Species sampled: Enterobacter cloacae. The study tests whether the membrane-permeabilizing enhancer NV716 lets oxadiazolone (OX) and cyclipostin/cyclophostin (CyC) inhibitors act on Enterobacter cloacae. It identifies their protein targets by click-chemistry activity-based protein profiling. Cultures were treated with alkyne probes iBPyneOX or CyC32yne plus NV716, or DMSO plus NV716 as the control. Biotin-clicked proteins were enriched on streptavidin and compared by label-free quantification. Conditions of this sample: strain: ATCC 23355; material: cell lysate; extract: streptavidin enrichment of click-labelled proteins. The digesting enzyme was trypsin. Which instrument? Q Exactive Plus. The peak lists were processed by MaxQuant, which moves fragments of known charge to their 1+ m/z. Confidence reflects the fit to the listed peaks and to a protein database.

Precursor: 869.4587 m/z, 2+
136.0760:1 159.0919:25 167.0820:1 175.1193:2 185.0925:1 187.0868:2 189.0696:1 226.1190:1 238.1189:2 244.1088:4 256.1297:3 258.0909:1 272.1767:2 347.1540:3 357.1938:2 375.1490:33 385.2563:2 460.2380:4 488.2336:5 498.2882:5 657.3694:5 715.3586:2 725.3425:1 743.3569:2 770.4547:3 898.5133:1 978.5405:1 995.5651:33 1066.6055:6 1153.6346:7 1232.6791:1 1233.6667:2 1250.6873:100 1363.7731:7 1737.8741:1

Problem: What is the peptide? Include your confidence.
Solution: MGWLPSAPQLGTNPLR
Probability correct: 99%
Also possible: nothing close

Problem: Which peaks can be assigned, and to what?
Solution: 175.12 [y1], 385.26 [y3], 657.37 [y6], 770.45 [y7], 898.51 [y8], 995.57 [y9], 498.29 [y9²⁺], 1066.61 [y10], 1153.63 [y11], 1250.69 [y12], 1363.77 [y13], 189.07 [b2], 375.15 [b3], 488.23 [b4], 743.36 [b7], 978.54 [y9-NH3], 1232.68 [y12-H2O], 1233.67 [y12-NH3], 725.34 [b7-H2O], 347.15 [a3], 460.24 [a4], 715.36 [a7], 167.08 [int. PS-H2O], 185.09 [int. PS], 226.12 [int. PQ], 238.12 [int. PSA-H2O], 244.11 [int. GW], 256.13 [int. PSA], 357.19 [int. GWL], 159.09 [imm. W]